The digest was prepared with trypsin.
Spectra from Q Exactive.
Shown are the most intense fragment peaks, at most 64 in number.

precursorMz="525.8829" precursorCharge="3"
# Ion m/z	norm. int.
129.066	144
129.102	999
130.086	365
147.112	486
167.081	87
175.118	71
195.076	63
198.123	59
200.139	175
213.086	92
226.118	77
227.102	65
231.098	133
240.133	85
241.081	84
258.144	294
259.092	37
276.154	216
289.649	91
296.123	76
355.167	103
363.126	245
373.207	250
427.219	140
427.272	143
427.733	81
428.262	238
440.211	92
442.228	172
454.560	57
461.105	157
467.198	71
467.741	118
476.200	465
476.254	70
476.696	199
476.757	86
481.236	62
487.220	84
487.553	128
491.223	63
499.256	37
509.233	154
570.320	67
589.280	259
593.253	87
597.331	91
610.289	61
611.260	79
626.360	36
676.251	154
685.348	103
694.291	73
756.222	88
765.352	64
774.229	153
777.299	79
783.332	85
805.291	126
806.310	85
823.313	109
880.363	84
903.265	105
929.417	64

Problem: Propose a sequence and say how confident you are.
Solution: EEAKS(ph)PADKS(ph)PEK
Conf.: almost certain, 99%

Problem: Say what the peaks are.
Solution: y1-H2O = 129.102; y1-NH3 = 130.086; y1 = 147.112; a2 = 231.098; b2-H2O = 241.081; y2-H2O = 258.144; b2 = 259.092; y2 = 276.154; y3 = 373.207; y8-H3PO4++ = 427.219; b4-H2O = 440.211; y4-H3PO4 = 442.228; y5-H3PO4 = 570.320; y11-H3PO4++ = 610.289; y6-H3PO4 = 685.348; y6 = 783.332

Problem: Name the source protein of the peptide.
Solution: Neurofilament heavy polypeptide (NEFH, A0A5F7ZGF5, Macaca mulatta), residues 769 to 781 (not unique: other genes encoding it, 1).

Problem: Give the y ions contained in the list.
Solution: y1, y2, y3 and y6.